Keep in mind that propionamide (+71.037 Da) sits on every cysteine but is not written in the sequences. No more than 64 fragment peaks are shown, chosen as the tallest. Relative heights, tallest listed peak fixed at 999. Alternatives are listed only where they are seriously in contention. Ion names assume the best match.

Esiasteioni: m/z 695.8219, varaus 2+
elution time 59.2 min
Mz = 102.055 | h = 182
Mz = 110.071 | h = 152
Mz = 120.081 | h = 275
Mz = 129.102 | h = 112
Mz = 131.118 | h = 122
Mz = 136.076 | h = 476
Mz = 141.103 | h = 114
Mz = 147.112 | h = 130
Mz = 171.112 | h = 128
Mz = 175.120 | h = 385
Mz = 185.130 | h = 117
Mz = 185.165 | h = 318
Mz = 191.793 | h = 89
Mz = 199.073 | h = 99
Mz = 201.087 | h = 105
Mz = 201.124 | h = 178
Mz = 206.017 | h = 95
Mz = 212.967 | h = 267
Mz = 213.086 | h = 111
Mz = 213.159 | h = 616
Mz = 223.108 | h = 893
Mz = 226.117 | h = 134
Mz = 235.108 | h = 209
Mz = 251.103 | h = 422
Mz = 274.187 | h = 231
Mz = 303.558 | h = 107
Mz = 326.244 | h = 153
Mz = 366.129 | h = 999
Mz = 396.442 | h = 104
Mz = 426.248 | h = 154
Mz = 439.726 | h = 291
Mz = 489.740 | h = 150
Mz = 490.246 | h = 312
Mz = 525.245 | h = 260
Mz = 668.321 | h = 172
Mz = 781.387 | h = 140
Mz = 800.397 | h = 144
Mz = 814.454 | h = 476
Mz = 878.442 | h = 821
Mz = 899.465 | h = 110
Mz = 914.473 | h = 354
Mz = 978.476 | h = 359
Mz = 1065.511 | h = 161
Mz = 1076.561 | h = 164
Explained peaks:
y1 +K	147.112
y6	668.321
y7 +I	781.387
y8 +P	878.442
y8(2+)	439.726
b2 +SY	251.103
b3 +D	366.129
y1-H2O	129.102
a2	223.108
int IG	171.112
imm. F	120.081
imm. Y	136.076
Match: SYDFPIGMSM(ox)VK, probability 0.50 or SYDFPIGM(ox)SMVK, probability 0.50
The doubt is over which residue is modified.
Protein's organism: Bos taurus
Measured neutral mass: 1389.629 Da

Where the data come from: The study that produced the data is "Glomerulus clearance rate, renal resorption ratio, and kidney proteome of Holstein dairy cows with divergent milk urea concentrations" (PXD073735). Derived from Bos taurus. Conditions of this sample: strain: German Holstein; material: kidney cortex and medulla; medium: total mixed ration, 15% crude protein. The enzyme used for digestion was trypsin. Tandem mass spectra were obtained on Q Exactive HF.